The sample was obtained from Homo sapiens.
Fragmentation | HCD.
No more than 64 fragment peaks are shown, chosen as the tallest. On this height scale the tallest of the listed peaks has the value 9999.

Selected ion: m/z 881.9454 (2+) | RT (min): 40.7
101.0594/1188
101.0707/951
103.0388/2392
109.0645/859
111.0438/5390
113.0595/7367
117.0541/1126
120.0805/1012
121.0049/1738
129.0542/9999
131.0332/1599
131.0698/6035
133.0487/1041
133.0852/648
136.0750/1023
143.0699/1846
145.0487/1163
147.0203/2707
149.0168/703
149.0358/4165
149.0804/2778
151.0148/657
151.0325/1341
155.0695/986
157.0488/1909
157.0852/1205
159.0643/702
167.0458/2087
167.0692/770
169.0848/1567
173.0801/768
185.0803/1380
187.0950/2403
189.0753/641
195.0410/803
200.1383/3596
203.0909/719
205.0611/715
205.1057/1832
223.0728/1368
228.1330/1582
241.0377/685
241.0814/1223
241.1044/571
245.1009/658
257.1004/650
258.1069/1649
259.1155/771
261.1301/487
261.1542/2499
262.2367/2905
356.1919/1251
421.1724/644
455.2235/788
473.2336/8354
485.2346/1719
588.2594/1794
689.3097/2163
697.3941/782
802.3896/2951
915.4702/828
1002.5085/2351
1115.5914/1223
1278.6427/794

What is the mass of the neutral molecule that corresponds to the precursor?
Using (m/z − 1.00728) × 2, the mass is 1761.876 Da.

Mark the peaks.
  261.1542 y3
  473.2336 y5
  588.2594 y6
  689.3097 y7
  802.3896 y8
  915.4702 y9
  1002.5085 y10
  1115.5914 y11
  1278.6427 y12
  228.1330 b2
  356.1919 b3
  485.2346 b4
  455.2235 y5-H2O
  200.1383 a2
  421.1724 QEY internal
  101.0707 Imm-Q
  136.0750 Imm-Y

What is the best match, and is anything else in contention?
NIQEYLSILTDPDGKG [99%]

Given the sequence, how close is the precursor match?
theoretical_mz=881.9465; error=-1.3 ppm.